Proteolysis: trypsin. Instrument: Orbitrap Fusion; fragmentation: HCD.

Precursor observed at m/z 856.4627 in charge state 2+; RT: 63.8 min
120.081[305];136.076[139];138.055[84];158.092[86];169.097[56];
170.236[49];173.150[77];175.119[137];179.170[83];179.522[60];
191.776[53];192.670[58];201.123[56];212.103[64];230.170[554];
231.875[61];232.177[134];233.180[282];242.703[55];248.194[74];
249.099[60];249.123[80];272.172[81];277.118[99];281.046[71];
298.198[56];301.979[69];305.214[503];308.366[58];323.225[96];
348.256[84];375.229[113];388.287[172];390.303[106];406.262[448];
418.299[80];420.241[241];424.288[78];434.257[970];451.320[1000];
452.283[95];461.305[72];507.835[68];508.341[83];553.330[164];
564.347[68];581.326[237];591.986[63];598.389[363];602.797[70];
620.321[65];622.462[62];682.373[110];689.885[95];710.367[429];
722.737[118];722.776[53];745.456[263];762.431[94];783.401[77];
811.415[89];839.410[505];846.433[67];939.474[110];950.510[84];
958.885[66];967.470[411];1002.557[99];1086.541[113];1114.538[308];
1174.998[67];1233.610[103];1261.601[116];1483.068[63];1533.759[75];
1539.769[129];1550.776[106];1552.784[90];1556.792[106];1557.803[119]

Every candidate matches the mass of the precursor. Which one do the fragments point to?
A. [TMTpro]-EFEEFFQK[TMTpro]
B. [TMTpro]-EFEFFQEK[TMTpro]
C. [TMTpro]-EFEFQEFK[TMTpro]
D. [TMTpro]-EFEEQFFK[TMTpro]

The answer is D. Matching the b and y ions to the spectrum gives 7 for A, 6 for B, 8 for C and 11 for D.

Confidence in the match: 98%
What each peak is: {"imm(F)": 120.081, "internal-FE-CO": 249.123, "internal-FE": 277.118, "cleaved tag": 305.214, "a1": 406.262, "b1": 434.257, "y1": 451.320, "a2": 553.330, "b2": 581.326, "y2": 598.389, "a3": 682.373, "b3": 710.367, "y3": 745.456, "a4": 811.415, "b4": 839.410, "a5": 939.474, "b5": 967.470, "y5": 1002.557, "a6": 1086.541, "b6": 1114.538, "a7": 1233.610, "b7": 1261.601}